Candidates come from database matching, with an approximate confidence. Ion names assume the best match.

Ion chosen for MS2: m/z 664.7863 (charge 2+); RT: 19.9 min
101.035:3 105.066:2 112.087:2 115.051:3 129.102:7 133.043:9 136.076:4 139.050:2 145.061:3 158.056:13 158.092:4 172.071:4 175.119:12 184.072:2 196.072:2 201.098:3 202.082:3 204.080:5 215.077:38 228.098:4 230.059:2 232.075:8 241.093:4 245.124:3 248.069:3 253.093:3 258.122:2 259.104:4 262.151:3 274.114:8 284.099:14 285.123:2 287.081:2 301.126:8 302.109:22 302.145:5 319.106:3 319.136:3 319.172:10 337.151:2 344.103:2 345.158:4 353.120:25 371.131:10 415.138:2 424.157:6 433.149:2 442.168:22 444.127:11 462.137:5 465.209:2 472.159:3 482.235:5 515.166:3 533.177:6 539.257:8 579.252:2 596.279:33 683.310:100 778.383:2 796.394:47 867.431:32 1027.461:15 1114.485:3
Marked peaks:
175.119: y1
262.151: y2
319.172: y3
482.235: y4
539.257: y5
596.279: y6
683.310: y7
796.394: y8
867.431: y9
1027.461: y10
1114.485: y11
101.035: b1
158.056: b2
215.077: b3
302.109: b4
462.137: b5
533.177: b6
158.092: y1-NH3
245.124: y2-NH3
302.145: y3-NH3
465.209: y4-NH3
579.252: y6-NH3
778.383: y8-H2O
284.099: b4-H2O
444.127: b5-H2O
515.166: b6-H2O
274.114: a4
115.051: internal GG
145.061: internal GS
184.072: internal GGS-H2O
202.082: internal GGS
204.080: internal C(+57.02)A-CO
230.059: internal SC(+57.02)-H2O
232.075: internal C(+57.02)A
248.069: internal SC(+57.02)
319.106: internal SC(+57.02)A
345.158: internal C(+57.02)AI
112.087: immonium R-NH3
133.043: immonium C(cam)
136.076: immonium Y
Call: (+43.01)-GGGSC(+57.02)AISGGYGSR (near certain)
Formula: C51H81N19O21S
Precursor neutral mass: 1327.558 Da

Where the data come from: Biological source: Homo sapiens. Method used for fragmentation: HCD.